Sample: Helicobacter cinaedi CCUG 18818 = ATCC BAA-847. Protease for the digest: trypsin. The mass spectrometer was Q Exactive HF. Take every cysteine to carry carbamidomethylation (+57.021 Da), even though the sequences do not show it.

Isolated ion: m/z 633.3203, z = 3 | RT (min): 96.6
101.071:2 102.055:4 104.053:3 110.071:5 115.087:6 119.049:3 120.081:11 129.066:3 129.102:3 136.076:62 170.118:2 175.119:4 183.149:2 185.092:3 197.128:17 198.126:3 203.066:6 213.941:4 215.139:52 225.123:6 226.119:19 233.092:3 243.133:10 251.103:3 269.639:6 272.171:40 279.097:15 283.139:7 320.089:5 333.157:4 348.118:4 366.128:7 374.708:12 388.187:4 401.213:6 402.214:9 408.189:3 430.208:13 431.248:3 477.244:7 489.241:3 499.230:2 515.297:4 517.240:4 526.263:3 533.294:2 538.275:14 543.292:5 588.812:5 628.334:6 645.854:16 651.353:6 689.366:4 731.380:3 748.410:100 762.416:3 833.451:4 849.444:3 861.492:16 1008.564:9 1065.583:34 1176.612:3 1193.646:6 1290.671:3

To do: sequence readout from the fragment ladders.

The 3+ precursor ion, m/z 633.3203, has neutral mass 1896.939 Da.

y series, read from the C-terminus, starting from water plus a proton (19.018):
y1 175.119: +156.101 = R
y2 272.171: +97.052 = P
y3 401.213: +129.042 = E
y4 538.275: +137.062 = H
y5 651.353: +113.078 = L/I
y6 748.410: +97.057 = P
y7 861.492: +113.082 = L/I
y8 1008.564: +147.072 = F
y9 1065.583: +57.019 = G
y10 1193.646: +128.063 = Q
How far from the last y ion to MH+? 704.30 = an unread stretch

That gives [gap 704.30]QGFLPLHEPR; these steps do not settle the rest. L stands for leucine or isoleucine, which have the same mass.

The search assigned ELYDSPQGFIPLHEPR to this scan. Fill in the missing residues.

Gap 704.30 -> ELYDSP (704.302)
Its calculated mass is 1896.937 Da, and the precursor gives 1896.939.

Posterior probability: 99%
Peaks accounted for: 101.071 imm Q, 102.055 a1, 110.071 imm H, 120.081 imm F, 136.076 imm Y, 175.119 y1, 185.092 internal SP, 198.126 internal PQ-28, 203.066 internal DS, 215.139 a2, 225.123 b2-18, 226.119 internal PQ, 243.133 b2, 251.103 internal YD-28, 269.639 y4^2, 272.171 y2, 279.097 internal YD, 283.139 internal PQG, 333.157 internal QGF, 348.118 internal YDS-18, 366.128 internal YDS, 374.708 y6^2, 388.187 b3-18, 401.213 y3, 430.208 internal PQGF, 431.248 y7^2, 477.244 internal PLHE, 533.294 y9^2, 538.275 y4, 543.292 internal PQGFI, 588.812 y10-17^2, 645.854 y11^2, 651.353 y5, 689.366 y12^2, 731.380 y6-17, 748.410 y6, 861.492 y7, 1008.564 y8, 1065.583 y9, 1176.612 y10-17, 1193.646 y10